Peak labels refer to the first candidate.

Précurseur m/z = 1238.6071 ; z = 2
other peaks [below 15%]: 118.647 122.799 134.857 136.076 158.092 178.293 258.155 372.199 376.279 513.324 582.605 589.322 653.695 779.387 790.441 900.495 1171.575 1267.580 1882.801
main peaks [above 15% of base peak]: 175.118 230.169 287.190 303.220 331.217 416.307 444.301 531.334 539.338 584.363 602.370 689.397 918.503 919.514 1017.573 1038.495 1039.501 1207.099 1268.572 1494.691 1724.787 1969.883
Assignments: y1 +R = 175.118, b1 +[TMT6plex]-T = 331.217, b2 +I = 444.301, b3 +S = 531.334, b4 +A = 602.370, b5 +S = 689.397, b6 +T = 790.441, b7 +Q = 918.503, b8 +V = 1017.573, y1-NH3 = 158.092, y2-CH4SO = 258.155, y3-CH4SO = 372.199, y8-CH4SO = 1038.495, y13-CH4SO = 1494.691, b3-H2O = 513.324, b4-H2O = 584.363, b7-H2O = 900.495, a1 = 303.220, a2 = 416.307, imm. Y = 136.076, tag ion = 230.169, b7 isotope = 919.514, y8-CH4SO isotope = 1039.501
Top candidate: [TMT6plex]-TISASTQVQGGDFNLYENM[Oxidation]R
P(correct): 0.90
Modifications: a TMT 6/10/11-plex tag on the N-terminus and oxidation on M19
Formula: C102[13C]4H167N28[15N]O37S
Calculated monoisotopic mass: 2475.1903 Da
Error: +3.8 ppm
Cleavages seen: 9 of 19
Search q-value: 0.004
Precursor neutral mass: 2475.200 Da

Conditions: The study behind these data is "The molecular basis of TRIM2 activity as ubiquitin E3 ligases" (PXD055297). Organisms in this study: Homo sapiens and Mus musculus. Conditions of this sample: method: TMT isobaric labelling, high pH reversed-phase fractionation, nanoLC-MS/MS DDA; fraction: fraction 10. Digestion enzyme: trypsin. Peptides were fragmented with HCD.